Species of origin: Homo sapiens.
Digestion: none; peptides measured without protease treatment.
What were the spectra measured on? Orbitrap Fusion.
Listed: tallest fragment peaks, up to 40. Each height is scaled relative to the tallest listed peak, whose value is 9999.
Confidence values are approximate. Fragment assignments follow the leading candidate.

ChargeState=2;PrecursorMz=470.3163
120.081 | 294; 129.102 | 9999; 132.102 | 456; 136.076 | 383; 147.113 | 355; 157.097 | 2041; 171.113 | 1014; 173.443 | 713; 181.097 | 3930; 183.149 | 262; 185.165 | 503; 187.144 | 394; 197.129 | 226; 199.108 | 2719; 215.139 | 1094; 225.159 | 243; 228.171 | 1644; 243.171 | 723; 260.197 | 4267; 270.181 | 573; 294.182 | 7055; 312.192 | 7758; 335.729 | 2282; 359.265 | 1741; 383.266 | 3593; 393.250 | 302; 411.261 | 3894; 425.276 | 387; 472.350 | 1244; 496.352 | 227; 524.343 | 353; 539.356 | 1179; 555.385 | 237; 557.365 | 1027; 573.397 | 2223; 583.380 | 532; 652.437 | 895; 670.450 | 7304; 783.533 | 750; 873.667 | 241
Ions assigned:
129.102 → a2
312.192 → internal-IPT
670.450 → y6
294.182 → internal-IPT-18
260.197 → y2
181.097 → internal-PT-18
411.261 → internal-VIPT
383.266 → y7-18^2+
199.108 → internal-PT
335.729 → y6^2+
573.397 → y5
157.097 → b2
359.265 → y3
228.171 → internal-VK
472.350 → y4
539.356 → internal-PTLVK
215.139 → internal-TL
171.113 → internal-PT-28
652.437 → y6-18
783.533 → y7
243.171 → y2-17
270.181 → b3
132.102 → y1
187.144 → internal-TL-28
425.276 → internal-IPTL
555.385 → y5-18
197.129 → internal-TL-18
Interpretation: GVIPTLVKL (confidence 0.99)
Monoisotopic mass: 938.6165 Da
Intensity explained: 93%
Backbone bonds with an ion: 7 of 8
Protein: Rap1 GTPase-GDP dissociation stimulator 1 (RAP1GDS1, P52306)
Location: 180-188
Protein's organism: Homo sapiens